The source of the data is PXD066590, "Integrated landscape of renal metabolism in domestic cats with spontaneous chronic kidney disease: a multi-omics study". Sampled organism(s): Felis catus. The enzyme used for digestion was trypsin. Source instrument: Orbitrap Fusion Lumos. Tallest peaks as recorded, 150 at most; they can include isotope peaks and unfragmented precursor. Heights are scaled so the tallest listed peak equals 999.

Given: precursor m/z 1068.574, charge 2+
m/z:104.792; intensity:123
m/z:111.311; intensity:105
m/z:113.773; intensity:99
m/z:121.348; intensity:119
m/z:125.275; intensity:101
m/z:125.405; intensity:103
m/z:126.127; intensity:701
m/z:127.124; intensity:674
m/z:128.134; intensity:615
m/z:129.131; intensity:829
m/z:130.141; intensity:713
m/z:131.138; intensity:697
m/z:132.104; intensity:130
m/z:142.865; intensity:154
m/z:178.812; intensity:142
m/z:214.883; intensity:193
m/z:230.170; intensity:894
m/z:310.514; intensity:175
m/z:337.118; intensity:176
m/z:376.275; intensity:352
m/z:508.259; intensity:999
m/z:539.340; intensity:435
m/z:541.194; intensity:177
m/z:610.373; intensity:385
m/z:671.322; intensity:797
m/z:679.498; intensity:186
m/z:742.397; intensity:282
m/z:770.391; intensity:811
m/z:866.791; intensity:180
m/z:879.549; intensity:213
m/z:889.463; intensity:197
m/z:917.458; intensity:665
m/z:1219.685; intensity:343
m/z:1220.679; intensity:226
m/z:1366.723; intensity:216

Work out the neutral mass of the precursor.
It comes to 2135.133 Da, via (m/z − 1.00728) × 2.

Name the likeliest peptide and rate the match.
[TMT6plex]-YDYVFPENGLVAYK[TMT6plex]
Match confidence: firm, 99%

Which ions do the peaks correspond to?
- reporter ion, 126.13
- reporter ion, 127.12
- reporter ion, 128.13
- reporter ion, 129.13
- reporter ion, 130.14
- reporter ion, 131.14
- whole tag, 230.17
- y_1, 376.28
- b_2, 508.26
- y_2, 539.34
- y_3, 610.37
- b_3, 671.32
- a_4, 742.40
- b_4, 770.39
- y_6, 879.55
- a_5, 889.46
- b_5, 917.46
- y_9, 1219.69
- y_9 M+1, 1220.68

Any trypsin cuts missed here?
No missed cleavages.

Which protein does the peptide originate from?
Phosphomannomutase (PMM2, A0ABI7WPV6), residues 64 to 77.

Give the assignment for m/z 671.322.
m/z: 671.322 | Ion: b_3 | Description: the first 3 residues (YDY), charge 1+

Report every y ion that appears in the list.
y1, y2, y3, y6 and y9.